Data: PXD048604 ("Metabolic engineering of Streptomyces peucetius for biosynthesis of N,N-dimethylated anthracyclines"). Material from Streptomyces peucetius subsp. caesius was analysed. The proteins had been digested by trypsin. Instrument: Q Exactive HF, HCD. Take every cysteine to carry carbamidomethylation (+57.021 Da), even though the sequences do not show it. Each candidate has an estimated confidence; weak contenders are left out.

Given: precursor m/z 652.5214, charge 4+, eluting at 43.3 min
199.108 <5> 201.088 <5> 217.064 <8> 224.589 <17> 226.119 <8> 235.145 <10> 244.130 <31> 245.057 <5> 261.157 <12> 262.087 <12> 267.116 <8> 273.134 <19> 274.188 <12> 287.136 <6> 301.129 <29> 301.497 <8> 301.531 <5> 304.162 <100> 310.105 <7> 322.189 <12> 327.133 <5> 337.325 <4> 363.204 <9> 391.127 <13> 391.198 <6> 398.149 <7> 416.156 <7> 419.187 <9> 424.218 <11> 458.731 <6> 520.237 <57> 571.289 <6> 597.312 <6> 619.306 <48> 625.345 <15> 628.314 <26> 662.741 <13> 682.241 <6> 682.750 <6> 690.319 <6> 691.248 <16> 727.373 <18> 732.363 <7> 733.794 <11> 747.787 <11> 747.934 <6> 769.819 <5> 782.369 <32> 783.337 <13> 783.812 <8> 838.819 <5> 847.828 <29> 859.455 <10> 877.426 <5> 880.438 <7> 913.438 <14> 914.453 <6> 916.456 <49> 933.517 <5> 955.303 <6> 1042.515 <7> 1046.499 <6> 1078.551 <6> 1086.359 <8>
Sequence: HYDCSYEMHTGLAEMYVTDER, probability 99%
Molecular formula: C110H159N29O39S3; Monoisotopic mass: 2606.0512 Da; Intensity explained: 46%; Backbone bonds with an ion: 12 of 20; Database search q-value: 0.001; Neutral mass: 2606.056 Da; Peptide ends: one end was not made by the enzyme; Order not fixed by the main ion series: H1-Y2, C4-M8, H9-T10, A13-E14, E20-R21
Assigned peaks:
y2 304.162
y3 419.187
y4 520.237
y5 619.306
y6 782.369
b2 301.129
b3 416.156
b8 1086.359
b10++ 662.741
b11++ 691.248
b12++ 747.787
b14++ 847.828
y2-NH3 287.136
b3-H2O 398.149
b11-H2O++ 682.241
b14-H2O++ 838.819
a2 273.134
AE internal 201.088